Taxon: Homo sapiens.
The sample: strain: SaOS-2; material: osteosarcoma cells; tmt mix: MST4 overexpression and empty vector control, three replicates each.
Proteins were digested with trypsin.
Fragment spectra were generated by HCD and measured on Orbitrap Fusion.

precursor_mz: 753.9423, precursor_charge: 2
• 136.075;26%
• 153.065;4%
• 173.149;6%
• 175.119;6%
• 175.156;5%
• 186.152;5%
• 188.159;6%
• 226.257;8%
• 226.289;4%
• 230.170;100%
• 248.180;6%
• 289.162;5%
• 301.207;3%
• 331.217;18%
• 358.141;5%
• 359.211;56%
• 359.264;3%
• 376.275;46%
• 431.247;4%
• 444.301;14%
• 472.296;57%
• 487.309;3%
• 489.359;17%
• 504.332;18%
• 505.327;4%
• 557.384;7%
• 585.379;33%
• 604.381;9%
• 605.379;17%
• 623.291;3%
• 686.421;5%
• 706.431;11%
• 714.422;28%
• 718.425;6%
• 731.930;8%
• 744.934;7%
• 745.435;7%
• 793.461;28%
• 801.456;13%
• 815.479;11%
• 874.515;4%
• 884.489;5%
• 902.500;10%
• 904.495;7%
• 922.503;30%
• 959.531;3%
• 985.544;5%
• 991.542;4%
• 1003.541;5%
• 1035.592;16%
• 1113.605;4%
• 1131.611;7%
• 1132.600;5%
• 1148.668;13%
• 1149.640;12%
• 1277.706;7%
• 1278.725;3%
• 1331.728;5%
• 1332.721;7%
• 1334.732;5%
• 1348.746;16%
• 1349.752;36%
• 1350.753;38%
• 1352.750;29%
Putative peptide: [+229.1629]-ELIESTTQK[+229.1629] (0.99)
Modified residues: a TMT 6/10/11-plex tag on the N-terminus and a TMT 6/10/11-plex tag on K9
Matched intensity: 63%
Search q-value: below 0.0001
Protein: Protein mono-ADP-ribosyltransferase PARP14 (PARP14, Q460N5)
Peak annotations:
376.275,y1
504.332,y2
605.379,y3
706.431,y4
793.461,y5
922.503,y6
1035.592,y7
1148.668,y8
359.211,b1
472.296,b2
585.379,b3
714.422,b4
801.456,b5
902.500,b6
1003.541,b7
1131.611,b8
487.309,y2-NH3
904.495,y6-H2O
884.489,b6-H2O
985.544,b7-H2O
1113.605,b8-H2O
331.217,a1
444.301,a2
557.384,a3
744.934,prec-H2O²⁺
745.435,prec-NH3²⁺
230.170,intact tag